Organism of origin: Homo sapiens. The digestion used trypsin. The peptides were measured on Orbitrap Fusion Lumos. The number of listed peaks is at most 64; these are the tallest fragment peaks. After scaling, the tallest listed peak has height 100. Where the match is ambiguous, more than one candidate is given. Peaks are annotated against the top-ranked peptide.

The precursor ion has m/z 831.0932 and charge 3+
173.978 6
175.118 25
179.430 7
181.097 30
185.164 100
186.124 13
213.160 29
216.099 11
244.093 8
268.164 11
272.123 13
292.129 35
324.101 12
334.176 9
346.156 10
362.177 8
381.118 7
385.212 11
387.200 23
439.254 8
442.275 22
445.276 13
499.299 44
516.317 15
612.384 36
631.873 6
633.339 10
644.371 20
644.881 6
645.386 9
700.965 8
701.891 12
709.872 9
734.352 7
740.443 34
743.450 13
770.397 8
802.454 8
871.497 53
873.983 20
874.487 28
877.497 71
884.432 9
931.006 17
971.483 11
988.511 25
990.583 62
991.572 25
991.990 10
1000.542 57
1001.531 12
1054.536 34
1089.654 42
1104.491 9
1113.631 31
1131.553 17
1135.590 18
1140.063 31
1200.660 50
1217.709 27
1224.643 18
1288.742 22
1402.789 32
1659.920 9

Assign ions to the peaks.
175.118 -> y1 | 442.275 -> y4 | 499.299 -> y5 | 612.384 -> y6 | 740.443 -> y7 | 877.497 -> y8 | 439.254 -> y8(2+) | 990.583 -> y9 | 1089.654 -> y10 | 1217.709 -> y11 | 1288.742 -> y12 | 644.881 -> y12(2+) | 1402.789 -> y13 | 701.891 -> y13(2+) | 1659.920 -> y16 | 873.983 -> y17(2+) | 931.006 -> y18(2+) | 988.511 -> y19(2+) | 1140.063 -> y22(2+) | 213.160 -> b2 | 385.212 -> b4 | 1131.553 -> y22-17(2+) | 185.164 -> a2 | 268.164 -> int. LGP | 272.123 -> int. VGD | 645.386 -> y12(2+) isotope | 874.487 -> y17(2+) isotope

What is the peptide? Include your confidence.
1. LVGDMDNSGSLNAQVIHQLGPGLR | firm